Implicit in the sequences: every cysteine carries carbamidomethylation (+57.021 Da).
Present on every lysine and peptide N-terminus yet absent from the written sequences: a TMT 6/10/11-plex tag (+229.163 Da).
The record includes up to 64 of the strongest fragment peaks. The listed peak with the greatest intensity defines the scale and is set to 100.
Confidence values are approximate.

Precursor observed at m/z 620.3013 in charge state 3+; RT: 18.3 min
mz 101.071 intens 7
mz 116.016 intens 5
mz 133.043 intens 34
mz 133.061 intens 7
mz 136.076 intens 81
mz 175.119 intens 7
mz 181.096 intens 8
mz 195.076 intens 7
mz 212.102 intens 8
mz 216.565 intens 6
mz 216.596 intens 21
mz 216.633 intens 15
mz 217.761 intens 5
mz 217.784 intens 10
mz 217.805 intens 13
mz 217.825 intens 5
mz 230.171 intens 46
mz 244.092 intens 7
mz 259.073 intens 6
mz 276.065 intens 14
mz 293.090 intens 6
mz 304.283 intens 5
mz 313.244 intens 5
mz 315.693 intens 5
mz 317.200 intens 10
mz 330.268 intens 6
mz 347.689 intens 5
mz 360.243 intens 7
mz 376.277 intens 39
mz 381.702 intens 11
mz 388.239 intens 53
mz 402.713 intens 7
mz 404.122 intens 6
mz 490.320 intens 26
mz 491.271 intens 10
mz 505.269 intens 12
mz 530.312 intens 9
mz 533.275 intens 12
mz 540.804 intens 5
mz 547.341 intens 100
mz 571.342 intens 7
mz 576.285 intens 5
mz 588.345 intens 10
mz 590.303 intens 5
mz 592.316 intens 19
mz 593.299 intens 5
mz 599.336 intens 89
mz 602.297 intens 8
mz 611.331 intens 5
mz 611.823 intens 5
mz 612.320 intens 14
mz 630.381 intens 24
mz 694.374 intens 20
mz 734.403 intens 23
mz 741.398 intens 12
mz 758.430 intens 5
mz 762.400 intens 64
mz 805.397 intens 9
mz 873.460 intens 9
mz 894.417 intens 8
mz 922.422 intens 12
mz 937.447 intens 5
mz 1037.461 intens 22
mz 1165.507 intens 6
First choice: SAPNYCDQM(+15.99)GNK, very strong, 99%
Calculated mass: 1857.8755 Da
Explained intensity: 72%
Measured neutral mass: 1857.882 Da
Specificity: one end was not made by the enzyme
Order taken from the database: P3-N4
Annotation: y1 +K = 376.277; y2 +N = 490.320; y3 +G = 547.341; y4 +M(+15.99) = 694.374; y4²⁺ = 347.689; y6 +DQ = 937.447; b1 +S = 317.200; b2 +A = 388.239; b4 +PN = 599.336; b5 +Y = 762.400; b6 +C = 922.422; b7 +D = 1037.461; b8 +Q = 1165.507; y3-NH3 = 530.312; y4-CH4SO = 630.381; y4-CH4SO²⁺ = 315.693; y5-NH3 = 805.397; y6-CH4SO = 873.460; a2 = 360.243; a4 = 571.342; a5 = 734.403; PN internal = 212.102; DQ internal = 244.092; CD internal = 276.065; CDQ internal = 404.122; imm. Q = 101.071; imm. C(cam) = 133.043; imm. Y = 136.076; whole tag = 230.171

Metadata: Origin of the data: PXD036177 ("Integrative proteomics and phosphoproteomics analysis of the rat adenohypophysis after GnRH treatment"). The biological source of the sample is Rattus norvegicus. The sample: material: adenohypophysis; multiplexed conditions: negative control and GnRH (gonadorelin) treated. For digestion, trypsin was used. Instrument: Q Exactive HF; fragmentation: HCD.